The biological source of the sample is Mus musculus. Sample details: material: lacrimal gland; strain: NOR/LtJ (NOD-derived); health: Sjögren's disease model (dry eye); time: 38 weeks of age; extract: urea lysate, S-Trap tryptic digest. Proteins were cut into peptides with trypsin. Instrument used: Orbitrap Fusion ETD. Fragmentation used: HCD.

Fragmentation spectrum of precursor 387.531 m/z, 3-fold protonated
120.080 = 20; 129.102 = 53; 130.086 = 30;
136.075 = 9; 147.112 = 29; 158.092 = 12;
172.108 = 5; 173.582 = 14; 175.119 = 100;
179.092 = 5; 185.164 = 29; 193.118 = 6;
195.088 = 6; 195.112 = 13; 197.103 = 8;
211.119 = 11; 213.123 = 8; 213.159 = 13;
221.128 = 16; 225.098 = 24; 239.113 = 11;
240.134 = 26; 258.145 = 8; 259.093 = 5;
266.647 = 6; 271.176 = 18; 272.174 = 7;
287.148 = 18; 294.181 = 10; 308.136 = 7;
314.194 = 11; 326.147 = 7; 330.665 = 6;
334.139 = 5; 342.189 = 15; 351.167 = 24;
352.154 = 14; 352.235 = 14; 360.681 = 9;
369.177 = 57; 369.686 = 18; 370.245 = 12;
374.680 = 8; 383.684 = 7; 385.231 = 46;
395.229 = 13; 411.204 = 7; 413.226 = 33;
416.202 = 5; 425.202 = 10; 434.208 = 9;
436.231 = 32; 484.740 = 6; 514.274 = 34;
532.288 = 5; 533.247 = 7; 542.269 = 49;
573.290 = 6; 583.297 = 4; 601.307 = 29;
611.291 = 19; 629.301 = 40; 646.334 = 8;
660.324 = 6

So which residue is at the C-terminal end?
Lysine, K.

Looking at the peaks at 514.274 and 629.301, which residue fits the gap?
Delta = 115.027; match: aspartate (D) (residue mass 115.027).

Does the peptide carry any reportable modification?
Negative.

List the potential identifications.
1) QKAWDHFTK [0.90]

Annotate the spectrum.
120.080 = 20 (b2-18^2); 129.102 = 53 (y1-18); 130.086 = 30 (y1-17);
136.075 = 9 (?); 147.112 = 29 (y1); 158.092 = 12 (?);
172.108 = 5 (?); 173.582 = 14 (?); 175.119 = 100 (?);
179.092 = 5 (?); 185.164 = 29 (?); 193.118 = 6 (?);
195.088 = 6 (?); 195.112 = 13 (?); 197.103 = 8 (?);
211.119 = 11 (?); 213.123 = 8 (?); 213.159 = 13 (?);
221.128 = 16 (?); 225.098 = 24 (?); 239.113 = 11 (?);
240.134 = 26 (b2-17); 258.145 = 8 (?); 259.093 = 5 (?);
266.647 = 6 (y4^2); 271.176 = 18 (?); 272.174 = 7 (?);
287.148 = 18 (?); 294.181 = 10 (?); 308.136 = 7 (?);
314.194 = 11 (?); 326.147 = 7 (?); 330.665 = 6 (?);
334.139 = 5 (?); 342.189 = 15 (?); 351.167 = 24 (?);
352.154 = 14 (?); 352.235 = 14 (?); 360.681 = 9 (?);
369.177 = 57 (?); 369.686 = 18 (?); 370.245 = 12 (?);
374.680 = 8 (b6-18^2); 383.684 = 7 (b6^2); 385.231 = 46 (?);
395.229 = 13 (y3); 411.204 = 7 (?); 413.226 = 33 (?);
416.202 = 5 (?); 425.202 = 10 (?); 434.208 = 9 (?);
436.231 = 32 (?); 484.740 = 6 (?); 514.274 = 34 (b4);
532.288 = 5 (y4); 533.247 = 7 (?); 542.269 = 49 (?);
573.290 = 6 (?); 583.297 = 4 (?); 601.307 = 29 (a5);
611.291 = 19 (b5-18); 629.301 = 40 (b5); 646.334 = 8 (?);
660.324 = 6 (?)

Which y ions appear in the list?
y1, y3 and y4.

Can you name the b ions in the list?
b4, b5 and b6.

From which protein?
Ecto-NOX disulfide-thiol exchanger 2 (Enox2, Q8R0Z2), residues 316 to 324.

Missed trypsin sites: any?
1 (after K2).